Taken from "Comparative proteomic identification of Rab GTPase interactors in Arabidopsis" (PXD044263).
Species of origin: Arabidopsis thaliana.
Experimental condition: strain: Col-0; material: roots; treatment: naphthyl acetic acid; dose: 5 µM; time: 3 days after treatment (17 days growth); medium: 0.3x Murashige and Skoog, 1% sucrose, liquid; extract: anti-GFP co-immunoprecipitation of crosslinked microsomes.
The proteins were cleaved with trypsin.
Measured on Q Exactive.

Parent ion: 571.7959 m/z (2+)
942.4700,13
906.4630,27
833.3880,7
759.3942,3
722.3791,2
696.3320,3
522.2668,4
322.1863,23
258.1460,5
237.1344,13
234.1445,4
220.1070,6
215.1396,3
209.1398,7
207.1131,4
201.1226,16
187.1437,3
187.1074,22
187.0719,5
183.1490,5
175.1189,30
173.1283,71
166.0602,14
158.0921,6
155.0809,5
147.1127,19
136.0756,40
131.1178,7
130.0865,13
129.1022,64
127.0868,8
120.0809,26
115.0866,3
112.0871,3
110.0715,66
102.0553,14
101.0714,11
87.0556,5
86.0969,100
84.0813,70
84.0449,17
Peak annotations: 175.1189 = y1 +R | 722.3791 = y6 | 942.4700 = y8 +GY | 201.1226 = b2 +TV | 258.1460 = b3 +G | 158.0921 = y1-NH3 | 173.1283 = a2 | 84.0449 = Imm-E-H2O | 102.0553 = Imm-E | 112.0871 = Imm-R-NH3 | 136.0756 = Imm-Y
Assignment: TVGYVYVGER
P(correct): 0.90
Modified residues: none
Mass error: +0.4 ppm
Share of listed intensity explained: 28%
Cleavages seen: 4 of 9
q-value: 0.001
Observed mass: 1141.577 Da